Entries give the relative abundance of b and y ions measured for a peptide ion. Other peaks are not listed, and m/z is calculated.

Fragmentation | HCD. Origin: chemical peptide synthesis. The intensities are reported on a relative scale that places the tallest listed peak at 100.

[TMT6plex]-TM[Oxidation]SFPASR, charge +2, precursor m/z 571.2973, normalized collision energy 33
175.119 / 100% [y1] | 262.151 / 6% [y2] | 331.218 / 35% [b1] | 430.241 / 20% [y4] | 478.253 / 11% [b2]
565.285 / 19% [b3] | 577.309 / 17% [y5] | 664.341 / 18% [y6] | 712.354 / 55% [b4] | 811.377 / 13% [y7]
880.444 / 17% [b6] | 967.476 / 19% [b7]

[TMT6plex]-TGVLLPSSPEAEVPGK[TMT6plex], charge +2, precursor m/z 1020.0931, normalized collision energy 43
331.218 / 12% [b1] | 376.276 / 19% [y1] | 388.239 / 43% [b2] | 433.297 / 7% [y2] | 487.308 / 99% [b3]
530.350 / 100% [y3] | 600.392 / 82% [b4] | 629.418 / 12% [y4] | 713.476 / 35% [b5] | 758.461 / 2% [y5]
829.498 / 3% [y6] | 897.561 / 3% [b7] | 984.593 / 2% [b8] | 1055.593 / 3% [y8] | 1326.710 / 2% [y11]

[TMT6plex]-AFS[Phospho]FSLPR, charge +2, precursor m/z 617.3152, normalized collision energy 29
175.119 / 19% [y1] | 272.172 / 100% [y2] | 301.207 / 17% [b1] | 385.256 / 28% [y3] | 472.288 / 9% [y4]
619.356 / 51% [y5] | 849.375 / 7% [b5] | 962.459 / 11% [b6]

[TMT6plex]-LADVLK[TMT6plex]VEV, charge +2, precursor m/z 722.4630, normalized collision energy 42
343.254 / 41% [b1] | 414.291 / 16% [b2] | 529.318 / 100% [b3] | 549.868 / 31% [b6++] | 599.402 / 10% [b7++]
628.387 / 37% [b4] | 663.924 / 8% [b8++] | 703.455 / 19% [y4] | 741.471 / 28% [b5] | 816.539 / 13% [y5]
915.608 / 16% [y6] | 1030.635 / 4% [y7] | 1101.672 / 8% [y8]

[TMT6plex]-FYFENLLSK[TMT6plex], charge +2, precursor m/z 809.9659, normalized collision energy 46
376.276 / 23% [y1] | 377.239 / 100% [b1] | 463.308 / 38% [y2] | 540.302 / 60% [b2] | 576.392 / 19% [y3]
687.370 / 26% [b3] | 689.476 / 8% [y4] | 803.519 / 5% [y5] | 816.413 / 39% [b4] | 930.456 / 42% [b5]
932.561 / 2% [y6] | 1043.540 / 6% [b6] | 1079.630 / 2% [y7] | 1156.624 / 2% [b7] | 1242.693 / 1% [y8]
1243.656 / 1% [b8]

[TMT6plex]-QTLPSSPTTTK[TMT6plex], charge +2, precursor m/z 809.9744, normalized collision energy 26
358.229 / 23% [b1] | 376.276 / 9% [y1] | 459.276 / 21% [b2] | 477.323 / 5% [y2] | 524.298 / 2% [y8++]
572.361 / 84% [b3] | 578.371 / 4% [y3] | 580.840 / 1% [y9++] | 669.413 / 2% [b4] | 756.445 / 5% [b5]
776.472 / 22% [y5] | 843.477 / 12% [b6] | 863.504 / 6% [y6] | 950.536 / 4% [y7] | 1041.578 / 2% [b8]
1047.588 / 100% [y8] | 1142.625 / 3% [b9] | 1160.672 / 11% [y9] | 1261.720 / 19% [y10]

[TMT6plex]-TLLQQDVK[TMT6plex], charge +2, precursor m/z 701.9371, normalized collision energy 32
331.218 / 48% [b1] | 376.276 / 46% [y1] | 444.302 / 52% [b2] | 475.344 / 100% [y2] | 557.386 / 47% [b3]
590.371 / 23% [y3] | 685.445 / 31% [b4] | 718.430 / 28% [y4] | 813.503 / 13% [b5] | 846.488 / 31% [y5]
928.530 / 61% [b6] | 959.572 / 25% [y6] | 1027.599 / 13% [b7] | 1072.656 / 17% [y7]

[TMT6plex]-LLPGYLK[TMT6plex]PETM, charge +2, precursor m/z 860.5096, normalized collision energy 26
343.254 / 35% [b1] | 456.338 / 100% [b2] | 477.201 / 8% [y4] | 610.413 / 2% [b4] | 622.413 / 47% [b7++]
632.844 / 6% [y9++] | 689.386 / 6% [y10++] | 735.460 / 21% [b9++] | 773.476 / 6% [b5] | 785.984 / 16% [b10++]
834.459 / 7% [y5] | 886.560 / 4% [b6] | 947.543 / 4% [y6] | 1243.818 / 2% [b7] | 1264.681 / 29% [y9]
1377.765 / 5% [y10]

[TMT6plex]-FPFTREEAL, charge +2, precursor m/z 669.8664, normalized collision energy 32
132.102 / 6% [y1] | 203.139 / 6% [y2] | 377.239 / 87% [b1] | 439.758 / 14% [b5++] | 474.291 / 3% [b2]
481.751 / 6% [y8++] | 504.279 / 8% [b6++] | 568.801 / 38% [b7++] | 604.319 / 16% [b8++] | 621.360 / 11% [b3]
718.373 / 3% [y6] | 722.407 / 8% [b4] | 962.494 / 100% [y8]

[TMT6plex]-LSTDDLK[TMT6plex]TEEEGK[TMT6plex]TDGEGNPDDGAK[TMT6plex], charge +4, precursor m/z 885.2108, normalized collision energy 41
343.254 / 29% [b1] | 376.276 / 46% [y1] | 416.224 / 4% [y6++] | 430.286 / 12% [b2] | 447.313 / 13% [y2]
504.334 / 100% [y3] | 531.334 / 5% [b3] | 616.369 / 13% [b7++] | 619.361 / 40% [y4] | 646.361 / 34% [b4]
666.892 / 3% [b8++] | 731.414 / 7% [b9++] | 734.388 / 13% [y5] | 761.388 / 56% [b5] | 784.091 / 15% [b15+++]
795.935 / 9% [b10++] | 803.098 / 1% [b16+++] | 831.441 / 44% [y6] | 846.113 / 3% [b17+++] | 860.456 / 4% [b11++]
874.472 / 11% [b6] | 881.455 / 3% [y13++] | 888.790 / 2% [y19+++] | 888.967 / 2% [b12++] | 903.134 / 4% [b19+++]
909.965 / 2% [y14++] | 926.485 / 3% [y20+++] | 945.484 / 4% [y7] | 974.487 / 5% [y15++] | 1002.505 / 10% [y8]
1012.170 / 2% [b22+++] | 1175.633 / 3% [b15++] | 1188.569 / 14% [y10] | 1231.730 / 2% [b7] | 1268.665 / 5% [b17++]
1404.644 / 2% [y12]